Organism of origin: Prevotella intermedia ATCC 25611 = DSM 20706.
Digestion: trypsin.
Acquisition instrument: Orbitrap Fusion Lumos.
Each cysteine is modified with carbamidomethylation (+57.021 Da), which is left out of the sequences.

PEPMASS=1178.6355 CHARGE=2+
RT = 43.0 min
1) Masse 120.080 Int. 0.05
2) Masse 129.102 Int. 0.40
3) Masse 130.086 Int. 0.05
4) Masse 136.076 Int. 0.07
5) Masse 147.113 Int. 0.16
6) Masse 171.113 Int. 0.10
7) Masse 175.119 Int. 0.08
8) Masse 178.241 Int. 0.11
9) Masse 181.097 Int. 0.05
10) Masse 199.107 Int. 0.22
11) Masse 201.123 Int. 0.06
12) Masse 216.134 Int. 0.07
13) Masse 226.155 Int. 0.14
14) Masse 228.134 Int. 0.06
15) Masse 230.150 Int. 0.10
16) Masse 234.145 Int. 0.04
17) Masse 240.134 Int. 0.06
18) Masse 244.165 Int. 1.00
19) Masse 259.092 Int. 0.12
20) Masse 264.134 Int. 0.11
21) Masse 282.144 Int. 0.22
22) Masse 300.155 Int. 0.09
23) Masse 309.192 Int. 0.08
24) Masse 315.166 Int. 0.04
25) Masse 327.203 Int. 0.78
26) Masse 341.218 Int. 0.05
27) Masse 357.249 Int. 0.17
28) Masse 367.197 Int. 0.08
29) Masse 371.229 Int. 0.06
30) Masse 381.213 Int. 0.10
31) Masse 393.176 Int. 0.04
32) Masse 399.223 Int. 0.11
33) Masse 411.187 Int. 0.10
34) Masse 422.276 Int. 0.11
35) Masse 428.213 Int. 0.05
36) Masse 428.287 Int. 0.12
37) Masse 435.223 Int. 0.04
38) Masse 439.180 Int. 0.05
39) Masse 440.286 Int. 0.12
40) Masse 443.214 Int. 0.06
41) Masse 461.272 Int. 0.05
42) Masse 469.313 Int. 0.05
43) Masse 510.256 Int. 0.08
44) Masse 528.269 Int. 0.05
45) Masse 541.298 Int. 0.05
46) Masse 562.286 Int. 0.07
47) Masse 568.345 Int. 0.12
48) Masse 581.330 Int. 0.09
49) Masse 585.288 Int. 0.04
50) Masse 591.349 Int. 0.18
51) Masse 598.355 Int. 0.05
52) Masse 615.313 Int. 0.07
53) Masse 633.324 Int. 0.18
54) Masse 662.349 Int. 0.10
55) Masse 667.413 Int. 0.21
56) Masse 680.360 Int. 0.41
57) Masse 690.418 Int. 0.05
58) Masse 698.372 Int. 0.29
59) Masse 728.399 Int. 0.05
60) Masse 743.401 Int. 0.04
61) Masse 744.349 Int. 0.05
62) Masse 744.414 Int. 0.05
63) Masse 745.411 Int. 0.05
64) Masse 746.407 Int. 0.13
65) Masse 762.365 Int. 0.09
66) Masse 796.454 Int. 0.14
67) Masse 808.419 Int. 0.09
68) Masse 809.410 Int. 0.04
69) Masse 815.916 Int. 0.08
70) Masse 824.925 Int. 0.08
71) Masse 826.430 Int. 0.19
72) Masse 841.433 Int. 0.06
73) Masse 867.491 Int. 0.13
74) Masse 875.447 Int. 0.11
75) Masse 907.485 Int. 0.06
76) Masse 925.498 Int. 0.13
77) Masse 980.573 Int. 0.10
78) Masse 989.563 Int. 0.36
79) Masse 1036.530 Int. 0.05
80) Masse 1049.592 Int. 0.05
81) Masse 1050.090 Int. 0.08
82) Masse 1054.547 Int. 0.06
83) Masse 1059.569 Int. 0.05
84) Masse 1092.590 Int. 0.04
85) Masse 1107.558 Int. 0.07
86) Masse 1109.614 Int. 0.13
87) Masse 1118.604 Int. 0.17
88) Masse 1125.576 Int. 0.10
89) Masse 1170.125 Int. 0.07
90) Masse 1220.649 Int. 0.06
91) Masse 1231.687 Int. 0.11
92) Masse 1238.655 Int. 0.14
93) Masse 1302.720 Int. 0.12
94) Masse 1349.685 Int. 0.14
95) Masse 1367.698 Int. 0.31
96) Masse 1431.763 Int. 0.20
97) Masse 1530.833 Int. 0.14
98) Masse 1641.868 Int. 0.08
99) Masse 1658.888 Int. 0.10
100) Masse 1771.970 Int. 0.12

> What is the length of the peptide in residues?
Residues: 21.

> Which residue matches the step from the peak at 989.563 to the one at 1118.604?
The difference is 129.041, which corresponds to glutamate (E), residue mass 129.043.

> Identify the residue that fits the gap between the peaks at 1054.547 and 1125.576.
The separation is 71.029, consistent with alanine (A) at residue mass 71.037.

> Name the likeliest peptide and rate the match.
EEPTKLQVEAIEPTTVYALPK [secure]

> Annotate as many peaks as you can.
[(129.102, "y1-H2O"), (130.086, "y1-NH3"), (136.076, "imm. Y"), (147.113, "y1"), (171.113, "internal PT-CO"), (181.097, "internal PT-H2O"), (199.107, "internal PT"), (201.123, "internal TV"), (226.155, "y2-H2O"), (228.134, "internal QV"), (230.150, "internal TK"), (244.165, "y2"), (259.092, "b2"), (282.144, "internal VEA-H2O"), (300.155, "internal VEA"), (309.192, "internal PTK-H2O"), (327.203, "internal PTK"), (341.218, "internal LQV"), (357.249, "y3"), (399.223, "internal PTTV"), (428.213, "internal QVEA"), (428.287, "y4"), (435.223, "internal TVYA"), (439.180, "b4-H2O"), (440.286, "internal PTKL"), (443.214, "internal EAIE"), (469.313, "internal KLQV"), (562.286, "internal PTTVY"), (568.345, "internal PTKLQ"), (585.288, "b5"), (591.349, "y5"), (633.324, "internal PTTVYA"), (667.413, "internal PTKLQV"), (680.360, "b6-H2O"), (690.418, "y6"), (698.372, "b6"), (808.419, "b7-H2O"), (809.410, "b7-NH3"), (824.925, "b15-H2O++"), (826.430, "b7"), (907.485, "b8-H2O"), (925.498, "b8"), (989.563, "y9"), (1036.530, "b9-H2O"), (1049.592, "y19++"), (1050.090, "y19++ M+1"), (1054.547, "b9"), (1107.558, "b10-H2O"), (1118.604, "y10"), (1125.576, "b10"), (1170.125, "parent-NH3++"), (1220.649, "b11-H2O"), (1231.687, "y11"), (1238.655, "b11"), (1302.720, "y12"), (1349.685, "b12-H2O"), (1367.698, "b12"), (1431.763, "y13"), (1530.833, "y14"), (1641.868, "y15-NH3"), (1658.888, "y15"), (1771.970, "y16")]

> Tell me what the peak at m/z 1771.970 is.
m/z 1771.970 is identified as y16, representing the last 16 residues (LQVEAIEPTTVYALPK), charge 1+.

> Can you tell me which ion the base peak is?
The signal at m/z 244.165 corresponds to y2, namely the last 2 residues (PK), charge 1+.

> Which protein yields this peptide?
Crp/Fnr family transcriptional regulator (CLI71_08375, A0A0H5B0K2), residues 93 to 113.